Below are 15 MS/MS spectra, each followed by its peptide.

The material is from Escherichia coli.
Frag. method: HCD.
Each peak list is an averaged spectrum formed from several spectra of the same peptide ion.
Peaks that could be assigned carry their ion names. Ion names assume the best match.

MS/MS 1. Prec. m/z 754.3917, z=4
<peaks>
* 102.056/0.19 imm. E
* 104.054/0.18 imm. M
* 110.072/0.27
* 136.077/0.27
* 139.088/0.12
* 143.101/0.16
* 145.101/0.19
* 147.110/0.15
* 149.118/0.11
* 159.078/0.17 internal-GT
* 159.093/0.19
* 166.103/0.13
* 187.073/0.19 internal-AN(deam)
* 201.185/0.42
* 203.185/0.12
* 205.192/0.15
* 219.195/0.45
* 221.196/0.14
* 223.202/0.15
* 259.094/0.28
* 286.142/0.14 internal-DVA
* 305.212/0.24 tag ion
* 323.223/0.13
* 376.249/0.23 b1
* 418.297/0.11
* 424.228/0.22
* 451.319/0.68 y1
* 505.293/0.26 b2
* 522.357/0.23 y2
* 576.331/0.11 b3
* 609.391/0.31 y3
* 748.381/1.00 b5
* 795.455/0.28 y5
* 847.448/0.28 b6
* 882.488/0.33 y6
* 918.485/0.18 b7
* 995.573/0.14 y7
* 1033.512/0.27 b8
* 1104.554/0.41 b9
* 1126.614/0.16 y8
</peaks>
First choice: (itraq8)-AEAGDVAN(deam)AILDGTDAVMLSGESAK(itraq8)
Confidence: 99%
Runners-up: nothing close
Share of listed intensity explained: 62%

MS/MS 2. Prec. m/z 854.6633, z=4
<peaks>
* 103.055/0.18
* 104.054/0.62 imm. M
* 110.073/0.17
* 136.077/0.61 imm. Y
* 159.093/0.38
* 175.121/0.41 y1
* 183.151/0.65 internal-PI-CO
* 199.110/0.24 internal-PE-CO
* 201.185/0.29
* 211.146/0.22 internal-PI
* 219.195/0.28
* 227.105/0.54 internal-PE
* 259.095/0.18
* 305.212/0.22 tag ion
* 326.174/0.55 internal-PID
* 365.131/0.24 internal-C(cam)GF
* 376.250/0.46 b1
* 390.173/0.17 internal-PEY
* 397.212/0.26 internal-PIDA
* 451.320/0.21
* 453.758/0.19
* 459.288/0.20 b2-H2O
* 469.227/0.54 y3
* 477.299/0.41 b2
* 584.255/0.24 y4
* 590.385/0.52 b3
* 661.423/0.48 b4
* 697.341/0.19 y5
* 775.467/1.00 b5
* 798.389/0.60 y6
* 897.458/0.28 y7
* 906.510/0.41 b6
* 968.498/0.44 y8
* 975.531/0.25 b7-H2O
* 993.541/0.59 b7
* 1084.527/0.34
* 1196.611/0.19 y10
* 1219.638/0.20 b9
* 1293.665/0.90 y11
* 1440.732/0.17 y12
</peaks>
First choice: (itraq8)-ATIANMSPEYGATC(cam)GFFPIDAVTLDYMR
Confidence: 99%
Runners-up: nothing close
Share of listed intensity explained: 85%

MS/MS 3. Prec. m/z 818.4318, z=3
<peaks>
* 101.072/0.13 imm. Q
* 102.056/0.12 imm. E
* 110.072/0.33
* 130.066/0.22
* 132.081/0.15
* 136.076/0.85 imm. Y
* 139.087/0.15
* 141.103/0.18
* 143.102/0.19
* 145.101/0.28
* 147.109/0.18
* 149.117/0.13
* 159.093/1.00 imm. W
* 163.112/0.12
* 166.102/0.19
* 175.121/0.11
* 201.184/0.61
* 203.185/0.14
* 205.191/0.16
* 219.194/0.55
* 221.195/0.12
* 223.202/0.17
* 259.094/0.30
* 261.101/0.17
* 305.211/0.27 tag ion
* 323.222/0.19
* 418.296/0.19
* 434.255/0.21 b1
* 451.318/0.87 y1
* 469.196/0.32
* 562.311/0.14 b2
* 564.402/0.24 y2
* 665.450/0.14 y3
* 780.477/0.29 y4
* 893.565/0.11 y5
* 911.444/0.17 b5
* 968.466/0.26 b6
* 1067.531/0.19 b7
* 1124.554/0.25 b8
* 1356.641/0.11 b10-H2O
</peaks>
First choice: (itraq8)-EQFSDGVGYSWIDTLK(itraq8)
Confidence: 99%
Runners-up: nothing close
Share of listed intensity explained: 51%

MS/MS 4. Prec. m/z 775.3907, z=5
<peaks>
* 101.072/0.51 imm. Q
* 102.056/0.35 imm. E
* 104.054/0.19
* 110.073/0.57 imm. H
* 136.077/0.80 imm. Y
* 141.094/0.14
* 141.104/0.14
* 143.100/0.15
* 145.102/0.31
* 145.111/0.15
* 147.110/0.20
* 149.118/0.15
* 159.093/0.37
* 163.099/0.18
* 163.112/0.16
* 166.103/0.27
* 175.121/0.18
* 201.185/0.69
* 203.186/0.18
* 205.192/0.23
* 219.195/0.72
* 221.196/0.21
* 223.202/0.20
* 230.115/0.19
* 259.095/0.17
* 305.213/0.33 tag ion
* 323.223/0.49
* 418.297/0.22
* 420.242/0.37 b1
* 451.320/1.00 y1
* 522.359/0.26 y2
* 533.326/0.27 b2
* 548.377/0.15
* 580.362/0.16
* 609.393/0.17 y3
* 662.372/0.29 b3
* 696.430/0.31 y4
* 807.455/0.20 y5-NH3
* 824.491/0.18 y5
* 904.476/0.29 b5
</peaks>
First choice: (itraq8)-DIENQYETQITQIEHEVSSSGQEVQSSAK(itraq8)
Confidence: 90%
Runners-up: nothing close
Share of listed intensity explained: 49%

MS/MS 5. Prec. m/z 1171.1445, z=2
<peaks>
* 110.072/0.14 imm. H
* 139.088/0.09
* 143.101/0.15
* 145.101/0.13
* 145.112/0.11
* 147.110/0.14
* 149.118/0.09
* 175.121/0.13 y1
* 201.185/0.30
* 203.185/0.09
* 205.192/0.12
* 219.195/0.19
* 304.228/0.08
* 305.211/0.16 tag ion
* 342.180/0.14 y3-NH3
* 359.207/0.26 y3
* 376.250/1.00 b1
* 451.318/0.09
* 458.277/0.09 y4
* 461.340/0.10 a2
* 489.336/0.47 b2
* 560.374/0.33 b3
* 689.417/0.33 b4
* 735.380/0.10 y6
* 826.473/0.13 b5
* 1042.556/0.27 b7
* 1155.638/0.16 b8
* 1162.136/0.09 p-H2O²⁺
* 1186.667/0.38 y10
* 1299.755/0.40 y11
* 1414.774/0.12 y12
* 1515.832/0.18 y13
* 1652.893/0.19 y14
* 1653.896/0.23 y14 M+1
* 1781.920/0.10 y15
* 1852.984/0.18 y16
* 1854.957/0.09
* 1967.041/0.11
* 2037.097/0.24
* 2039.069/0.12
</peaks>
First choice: (itraq8)-AIAEHTDLPQILYNVPSR
Confidence: 99%
Runners-up: nothing close
Share of listed intensity explained: 72%

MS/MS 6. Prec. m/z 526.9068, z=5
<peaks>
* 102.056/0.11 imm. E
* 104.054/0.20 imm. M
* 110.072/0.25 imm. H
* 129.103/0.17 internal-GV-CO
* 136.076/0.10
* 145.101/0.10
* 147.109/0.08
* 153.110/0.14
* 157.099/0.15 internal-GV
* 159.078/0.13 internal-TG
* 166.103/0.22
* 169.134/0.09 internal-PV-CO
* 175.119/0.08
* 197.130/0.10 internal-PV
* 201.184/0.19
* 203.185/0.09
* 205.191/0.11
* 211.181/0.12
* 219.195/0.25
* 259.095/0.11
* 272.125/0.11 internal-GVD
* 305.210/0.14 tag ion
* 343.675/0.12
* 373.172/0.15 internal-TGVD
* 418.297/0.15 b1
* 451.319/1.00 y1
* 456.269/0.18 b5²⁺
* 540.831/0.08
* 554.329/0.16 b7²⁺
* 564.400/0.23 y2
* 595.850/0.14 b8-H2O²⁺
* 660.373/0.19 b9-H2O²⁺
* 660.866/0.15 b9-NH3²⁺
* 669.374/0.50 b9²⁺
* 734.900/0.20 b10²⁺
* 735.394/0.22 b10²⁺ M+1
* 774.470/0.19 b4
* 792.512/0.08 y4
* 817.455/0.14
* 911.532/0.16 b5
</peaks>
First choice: (itraq8)-IQVEHPVTEMITGVDLIK(itraq8)
Confidence: 99%
Runners-up: nothing close
Share of listed intensity explained: 72%

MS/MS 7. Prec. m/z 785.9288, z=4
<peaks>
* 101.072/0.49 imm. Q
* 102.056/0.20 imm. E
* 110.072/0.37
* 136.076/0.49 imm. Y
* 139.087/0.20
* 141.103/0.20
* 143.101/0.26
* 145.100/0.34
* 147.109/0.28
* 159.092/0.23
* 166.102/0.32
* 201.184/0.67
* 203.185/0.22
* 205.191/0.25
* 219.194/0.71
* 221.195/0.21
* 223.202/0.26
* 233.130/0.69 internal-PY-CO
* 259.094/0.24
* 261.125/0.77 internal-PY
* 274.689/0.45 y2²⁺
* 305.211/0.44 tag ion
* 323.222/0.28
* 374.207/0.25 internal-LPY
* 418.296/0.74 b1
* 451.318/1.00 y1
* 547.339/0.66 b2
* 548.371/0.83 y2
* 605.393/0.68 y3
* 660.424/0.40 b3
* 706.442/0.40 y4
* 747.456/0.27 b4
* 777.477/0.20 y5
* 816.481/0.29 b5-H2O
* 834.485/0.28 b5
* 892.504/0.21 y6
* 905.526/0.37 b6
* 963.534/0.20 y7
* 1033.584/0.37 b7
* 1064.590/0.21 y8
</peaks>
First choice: (itraq8)-IELSSAQQTDVNLPYITADATGPK(itraq8)
Confidence: 99%
Runners-up: nothing close
Share of listed intensity explained: 68%

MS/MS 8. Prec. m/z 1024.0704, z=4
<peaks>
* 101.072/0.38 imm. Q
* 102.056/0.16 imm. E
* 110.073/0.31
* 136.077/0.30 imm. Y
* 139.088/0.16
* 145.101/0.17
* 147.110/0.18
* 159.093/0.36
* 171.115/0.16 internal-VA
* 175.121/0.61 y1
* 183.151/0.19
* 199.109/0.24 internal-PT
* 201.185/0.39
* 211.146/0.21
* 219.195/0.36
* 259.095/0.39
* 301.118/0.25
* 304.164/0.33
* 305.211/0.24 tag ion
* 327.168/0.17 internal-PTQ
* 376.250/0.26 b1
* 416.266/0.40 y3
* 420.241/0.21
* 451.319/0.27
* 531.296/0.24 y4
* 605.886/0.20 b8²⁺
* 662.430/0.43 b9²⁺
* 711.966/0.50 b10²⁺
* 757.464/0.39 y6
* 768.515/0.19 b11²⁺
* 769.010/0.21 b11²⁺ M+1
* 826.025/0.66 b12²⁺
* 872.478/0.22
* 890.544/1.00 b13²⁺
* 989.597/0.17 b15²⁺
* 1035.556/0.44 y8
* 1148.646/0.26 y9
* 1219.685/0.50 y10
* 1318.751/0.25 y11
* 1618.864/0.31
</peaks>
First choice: (itraq8)-ALLNRPQLLVLDEPTQGVDVNGQVALYDLIDQLR
Confidence: 99%
Runners-up: nothing close
Share of listed intensity explained: 66%

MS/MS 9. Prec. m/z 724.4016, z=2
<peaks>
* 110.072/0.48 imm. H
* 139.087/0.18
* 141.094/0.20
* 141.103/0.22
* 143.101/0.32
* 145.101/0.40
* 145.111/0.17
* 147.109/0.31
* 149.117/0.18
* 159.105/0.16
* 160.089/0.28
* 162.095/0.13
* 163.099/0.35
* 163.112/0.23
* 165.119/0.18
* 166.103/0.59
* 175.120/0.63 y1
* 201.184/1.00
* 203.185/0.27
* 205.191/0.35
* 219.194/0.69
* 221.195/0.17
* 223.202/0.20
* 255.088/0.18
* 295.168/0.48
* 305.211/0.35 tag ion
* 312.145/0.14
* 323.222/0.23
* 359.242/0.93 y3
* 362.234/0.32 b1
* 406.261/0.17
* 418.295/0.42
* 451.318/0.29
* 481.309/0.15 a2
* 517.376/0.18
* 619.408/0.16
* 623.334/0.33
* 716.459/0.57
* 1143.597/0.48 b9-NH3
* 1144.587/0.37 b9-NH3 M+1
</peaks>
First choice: (itraq8)-GFGHTLGN(deam)ALR
Confidence: 90%
Runners-up: nothing close
Share of listed intensity explained: 28%

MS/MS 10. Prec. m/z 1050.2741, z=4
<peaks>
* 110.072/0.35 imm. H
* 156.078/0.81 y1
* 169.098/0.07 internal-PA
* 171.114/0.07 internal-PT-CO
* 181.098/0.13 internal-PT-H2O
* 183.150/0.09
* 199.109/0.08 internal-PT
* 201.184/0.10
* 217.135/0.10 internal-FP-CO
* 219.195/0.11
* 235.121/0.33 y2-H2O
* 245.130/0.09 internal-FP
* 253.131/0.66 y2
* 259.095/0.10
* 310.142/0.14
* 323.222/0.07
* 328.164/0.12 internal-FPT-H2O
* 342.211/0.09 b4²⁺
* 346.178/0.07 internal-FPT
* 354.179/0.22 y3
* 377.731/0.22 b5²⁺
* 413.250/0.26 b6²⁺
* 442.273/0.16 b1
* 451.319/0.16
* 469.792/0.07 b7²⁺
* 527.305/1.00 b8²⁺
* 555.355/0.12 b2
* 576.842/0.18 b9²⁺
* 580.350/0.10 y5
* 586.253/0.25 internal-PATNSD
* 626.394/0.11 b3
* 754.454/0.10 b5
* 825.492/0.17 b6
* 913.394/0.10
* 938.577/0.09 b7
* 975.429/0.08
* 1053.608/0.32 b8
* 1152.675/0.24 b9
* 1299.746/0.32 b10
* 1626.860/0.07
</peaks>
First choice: (itraq8)-HLAGAAIDVFPTEPATNSDPFTSPLC(cam)EFDNVLLTPH
Confidence: 90%
Runners-up: nothing close
Share of listed intensity explained: 87%

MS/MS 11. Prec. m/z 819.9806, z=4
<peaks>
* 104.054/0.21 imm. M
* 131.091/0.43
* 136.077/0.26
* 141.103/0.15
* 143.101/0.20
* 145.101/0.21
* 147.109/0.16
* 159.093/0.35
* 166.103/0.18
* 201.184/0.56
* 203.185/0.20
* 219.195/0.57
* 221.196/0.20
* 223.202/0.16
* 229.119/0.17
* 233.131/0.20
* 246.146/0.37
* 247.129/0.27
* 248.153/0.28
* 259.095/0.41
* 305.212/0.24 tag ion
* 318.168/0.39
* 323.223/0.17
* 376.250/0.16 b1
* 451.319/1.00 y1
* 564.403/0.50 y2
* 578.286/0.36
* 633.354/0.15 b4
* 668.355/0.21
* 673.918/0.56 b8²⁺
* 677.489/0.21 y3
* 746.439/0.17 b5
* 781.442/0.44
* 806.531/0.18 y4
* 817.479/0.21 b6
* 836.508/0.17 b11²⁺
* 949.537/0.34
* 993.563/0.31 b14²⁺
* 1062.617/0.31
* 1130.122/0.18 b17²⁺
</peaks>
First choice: (itraq8)-AAEGIAPK(itraq8)PLDAN(deam)QMAALVELLK(itraq8)
Confidence: 99%
Runners-up: nothing close
Share of listed intensity explained: 36%

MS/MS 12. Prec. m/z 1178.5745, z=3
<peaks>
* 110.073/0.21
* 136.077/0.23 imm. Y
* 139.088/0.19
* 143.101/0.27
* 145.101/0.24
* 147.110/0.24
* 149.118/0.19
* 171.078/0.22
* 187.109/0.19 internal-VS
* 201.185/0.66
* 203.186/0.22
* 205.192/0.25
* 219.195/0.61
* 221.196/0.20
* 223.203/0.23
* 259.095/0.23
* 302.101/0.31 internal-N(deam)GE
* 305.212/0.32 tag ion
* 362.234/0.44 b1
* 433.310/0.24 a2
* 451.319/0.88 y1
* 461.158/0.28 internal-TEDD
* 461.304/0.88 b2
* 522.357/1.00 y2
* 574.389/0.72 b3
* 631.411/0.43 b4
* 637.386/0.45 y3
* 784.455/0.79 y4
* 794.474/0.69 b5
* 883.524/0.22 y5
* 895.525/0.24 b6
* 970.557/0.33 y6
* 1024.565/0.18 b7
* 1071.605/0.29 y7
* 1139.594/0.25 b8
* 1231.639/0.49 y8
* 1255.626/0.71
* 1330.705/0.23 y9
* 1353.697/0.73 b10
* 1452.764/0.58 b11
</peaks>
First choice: (itraq8)-GVLGYTEDDVVSTDFN(deam)GEVC(cam)TSVFDAK(itraq8)
Confidence: 99%
Runners-up: nothing close
Share of listed intensity explained: 71%

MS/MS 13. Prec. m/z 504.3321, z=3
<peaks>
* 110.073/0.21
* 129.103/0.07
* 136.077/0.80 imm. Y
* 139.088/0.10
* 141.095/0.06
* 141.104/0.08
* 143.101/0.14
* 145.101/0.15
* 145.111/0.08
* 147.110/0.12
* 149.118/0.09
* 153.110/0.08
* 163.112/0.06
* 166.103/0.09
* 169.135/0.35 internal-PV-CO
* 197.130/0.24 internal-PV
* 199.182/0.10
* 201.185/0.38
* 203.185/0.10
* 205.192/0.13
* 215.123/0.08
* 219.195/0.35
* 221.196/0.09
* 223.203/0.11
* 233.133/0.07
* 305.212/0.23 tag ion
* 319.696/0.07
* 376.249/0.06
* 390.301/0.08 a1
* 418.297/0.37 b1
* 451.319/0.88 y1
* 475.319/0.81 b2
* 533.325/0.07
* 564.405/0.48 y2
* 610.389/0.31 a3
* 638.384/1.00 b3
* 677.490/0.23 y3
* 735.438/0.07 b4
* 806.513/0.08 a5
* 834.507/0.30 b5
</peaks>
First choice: (itraq8)-IGYPVIIK(itraq8)
Confidence: 99%
Runners-up: nothing close
Share of listed intensity explained: 68%

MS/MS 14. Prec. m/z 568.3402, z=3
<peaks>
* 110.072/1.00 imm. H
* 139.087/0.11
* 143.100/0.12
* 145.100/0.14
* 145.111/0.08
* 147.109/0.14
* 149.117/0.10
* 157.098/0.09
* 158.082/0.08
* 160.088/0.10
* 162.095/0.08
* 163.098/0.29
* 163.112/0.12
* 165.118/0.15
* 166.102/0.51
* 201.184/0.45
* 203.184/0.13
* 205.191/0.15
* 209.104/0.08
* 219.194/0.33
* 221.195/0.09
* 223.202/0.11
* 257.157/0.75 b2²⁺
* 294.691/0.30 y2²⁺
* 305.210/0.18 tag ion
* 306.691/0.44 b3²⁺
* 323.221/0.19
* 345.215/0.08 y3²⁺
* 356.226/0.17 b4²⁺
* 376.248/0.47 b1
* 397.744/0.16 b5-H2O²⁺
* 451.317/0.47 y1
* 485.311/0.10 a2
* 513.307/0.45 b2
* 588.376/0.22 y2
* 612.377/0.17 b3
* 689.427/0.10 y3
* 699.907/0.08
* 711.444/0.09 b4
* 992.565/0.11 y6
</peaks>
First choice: (itraq8)-AHVVTTTTHK(itraq8)
Confidence: 99%
Runners-up: nothing close
Share of listed intensity explained: 59%

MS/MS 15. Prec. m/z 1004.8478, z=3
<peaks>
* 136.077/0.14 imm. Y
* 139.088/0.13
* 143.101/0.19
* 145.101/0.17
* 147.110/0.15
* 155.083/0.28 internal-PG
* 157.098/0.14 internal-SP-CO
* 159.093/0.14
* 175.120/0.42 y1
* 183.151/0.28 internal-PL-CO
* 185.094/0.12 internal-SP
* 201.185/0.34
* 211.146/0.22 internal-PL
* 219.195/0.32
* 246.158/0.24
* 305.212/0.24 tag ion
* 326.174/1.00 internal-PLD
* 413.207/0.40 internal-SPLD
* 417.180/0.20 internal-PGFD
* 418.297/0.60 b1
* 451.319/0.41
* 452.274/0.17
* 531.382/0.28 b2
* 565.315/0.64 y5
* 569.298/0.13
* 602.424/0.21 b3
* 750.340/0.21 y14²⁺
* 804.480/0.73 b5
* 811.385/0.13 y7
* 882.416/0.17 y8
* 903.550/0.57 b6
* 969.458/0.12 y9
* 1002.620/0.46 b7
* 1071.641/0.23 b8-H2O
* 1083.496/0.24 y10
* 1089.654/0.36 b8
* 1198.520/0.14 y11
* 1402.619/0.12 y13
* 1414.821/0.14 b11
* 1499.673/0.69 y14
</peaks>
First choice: (itraq8)-ILASDVVSPLDVPGFDNSAMDGYAVR
Confidence: 99%
Runners-up: nothing close
Share of listed intensity explained: 80%